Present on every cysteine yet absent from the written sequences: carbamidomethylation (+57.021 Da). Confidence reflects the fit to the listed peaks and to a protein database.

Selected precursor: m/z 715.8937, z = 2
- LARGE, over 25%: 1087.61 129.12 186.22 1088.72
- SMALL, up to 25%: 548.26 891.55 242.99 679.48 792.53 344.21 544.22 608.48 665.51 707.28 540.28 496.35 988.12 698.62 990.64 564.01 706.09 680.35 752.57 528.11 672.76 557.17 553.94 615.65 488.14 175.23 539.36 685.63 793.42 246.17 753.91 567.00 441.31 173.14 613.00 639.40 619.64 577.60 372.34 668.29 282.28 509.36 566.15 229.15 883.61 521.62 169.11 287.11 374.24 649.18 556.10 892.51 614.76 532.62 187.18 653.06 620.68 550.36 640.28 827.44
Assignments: {"y1": 175.23, "y6": 548.26, "y7": 679.48, "y8": 792.53, "y9": 891.55, "y10": 990.64, "y11": 1087.61, "y11²⁺": 544.22, "y12²⁺": 608.48, "b4": 344.21, "b5": 441.31, "b6": 540.28, "b7": 639.40, "b8": 752.57, "b9": 883.61, "y7 13C": 680.35, "y8 13C": 793.42, "y9 13C": 892.51, "y11 13C": 1088.72}
Top candidate: TGGKPVVLMGGGTTR
Probability: 0.99
Other candidates: none found
Molecular formula: C60H107N19O19S
Theoretical neutral mass: 1429.7711 Da
Error: +1.2 ppm
Bonds covered: 8 of 14
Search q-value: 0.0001
Organism: Methylorubrum extorquens
Observed mass: 1429.773 Da
Residues whose order the peaks leave open: T1-G3, G10-T14

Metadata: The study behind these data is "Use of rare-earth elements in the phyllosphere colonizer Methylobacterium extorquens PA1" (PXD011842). The origin of the sample is Methylorubrum extorquens PA1. Recorded for this sample: strain: PA1; material: bacterial cells. The proteins were cleaved with trypsin. Spectra were recorded on Orbitrap Fusion using HCD fragmentation. Fragment tolerance: 0.5 m/z.